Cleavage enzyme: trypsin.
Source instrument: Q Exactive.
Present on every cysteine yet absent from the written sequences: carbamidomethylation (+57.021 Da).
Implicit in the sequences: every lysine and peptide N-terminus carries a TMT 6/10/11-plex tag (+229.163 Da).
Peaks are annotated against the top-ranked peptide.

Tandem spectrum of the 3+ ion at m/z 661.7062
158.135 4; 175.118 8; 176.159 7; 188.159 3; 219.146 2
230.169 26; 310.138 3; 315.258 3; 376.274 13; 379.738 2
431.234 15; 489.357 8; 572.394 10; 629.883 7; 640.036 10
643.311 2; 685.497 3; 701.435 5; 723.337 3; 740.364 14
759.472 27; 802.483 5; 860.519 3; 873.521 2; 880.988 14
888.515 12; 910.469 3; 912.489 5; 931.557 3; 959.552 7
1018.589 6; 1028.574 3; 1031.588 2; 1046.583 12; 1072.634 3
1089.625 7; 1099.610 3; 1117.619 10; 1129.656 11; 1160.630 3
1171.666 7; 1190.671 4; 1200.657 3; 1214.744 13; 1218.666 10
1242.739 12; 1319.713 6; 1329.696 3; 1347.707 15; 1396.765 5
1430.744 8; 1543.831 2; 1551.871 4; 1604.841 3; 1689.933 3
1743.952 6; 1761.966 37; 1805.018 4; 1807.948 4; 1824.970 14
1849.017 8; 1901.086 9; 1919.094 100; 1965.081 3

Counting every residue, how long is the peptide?
The peptide has 12 residues.

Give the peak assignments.
| m/z | ion |
|---|---|
| 376.274 | y1 +K |
| 489.357 | y2 +L |
| 759.472 | b3 +GKD |
| 888.515 | b4 +E |
| 959.552 | b5 +A |
| 1046.583 | b6 +S |
| 1117.619 | b7 +A |
| 1218.666 | b8 +T |
| 1347.707 | b9 +E |
| 572.394 | y3-CH4SO |
| 701.435 | y4-CH4SO |
| 802.483 | y5-CH4SO |
| 873.521 | y6-CH4SO |
| 1031.588 | y8-CH4SO |
| 1160.630 | y9-CH4SO |
| 1028.574 | b6-H2O |
| 1099.610 | b7-H2O |
| 1200.657 | b8-H2O |
| 1329.696 | b9-H2O |
| 1430.744 | b10-CH4SO |
| 1543.831 | b11-CH4SO |
| 860.519 | a4 |
| 931.557 | a5 |
| 1018.589 | a6 |
| 1089.625 | a7 |
| 1190.671 | a8 |
| 1319.713 | a9 |
| 230.169 | whole tag |

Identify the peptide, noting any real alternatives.
GKDEASATEM[Oxidation]LK
Conf.: 99%
Alternatives: none

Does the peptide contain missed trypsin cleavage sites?
After K2; 1 in total.

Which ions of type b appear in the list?
b3, b4, b5, b6, b7, b8 and b9.

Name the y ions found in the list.
y1 and y2.

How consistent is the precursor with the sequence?
m/z (calc) = 661.7060; error = +0.2 ppm.